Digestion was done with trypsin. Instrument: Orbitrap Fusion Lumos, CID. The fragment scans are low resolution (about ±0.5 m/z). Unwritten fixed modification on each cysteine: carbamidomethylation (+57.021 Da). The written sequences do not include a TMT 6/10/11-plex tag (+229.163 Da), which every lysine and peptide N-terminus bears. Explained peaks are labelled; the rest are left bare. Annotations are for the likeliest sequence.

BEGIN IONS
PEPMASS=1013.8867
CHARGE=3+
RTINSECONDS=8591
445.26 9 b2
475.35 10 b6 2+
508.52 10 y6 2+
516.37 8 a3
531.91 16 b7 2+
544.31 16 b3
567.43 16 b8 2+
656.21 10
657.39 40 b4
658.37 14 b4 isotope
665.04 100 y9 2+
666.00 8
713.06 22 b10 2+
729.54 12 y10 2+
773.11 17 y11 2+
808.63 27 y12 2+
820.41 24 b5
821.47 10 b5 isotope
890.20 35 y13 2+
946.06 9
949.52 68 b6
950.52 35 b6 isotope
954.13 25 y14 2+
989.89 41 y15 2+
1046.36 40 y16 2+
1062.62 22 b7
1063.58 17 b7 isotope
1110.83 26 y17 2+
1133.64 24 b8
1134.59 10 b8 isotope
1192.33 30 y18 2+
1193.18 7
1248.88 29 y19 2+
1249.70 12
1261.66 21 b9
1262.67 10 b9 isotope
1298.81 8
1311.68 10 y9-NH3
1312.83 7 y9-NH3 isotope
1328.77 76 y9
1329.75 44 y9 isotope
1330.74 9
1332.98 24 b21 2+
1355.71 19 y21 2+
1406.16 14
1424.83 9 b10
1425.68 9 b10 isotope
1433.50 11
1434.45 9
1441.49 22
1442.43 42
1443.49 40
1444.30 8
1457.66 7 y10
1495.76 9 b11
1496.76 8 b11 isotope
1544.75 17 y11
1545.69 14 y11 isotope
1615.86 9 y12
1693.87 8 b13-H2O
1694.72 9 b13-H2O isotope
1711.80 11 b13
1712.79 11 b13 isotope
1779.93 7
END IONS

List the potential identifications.
1. TNVLYELAQYASEPSEQELLRK (0.99)

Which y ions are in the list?
y6, y9, y10, y11, y12, y13, y14, y15, y16, y17, y18, y19 and y21.

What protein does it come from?
NADPH--cytochrome P450 reductase (POR, P16435), residues 383 to 404.

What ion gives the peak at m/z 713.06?
The m/z 713.06 peak is b10 2+, meaning the first 10 residues (TNVLYELAQY), charge 2+.

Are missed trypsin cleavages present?
Missed cleavage count: 1; located after R21.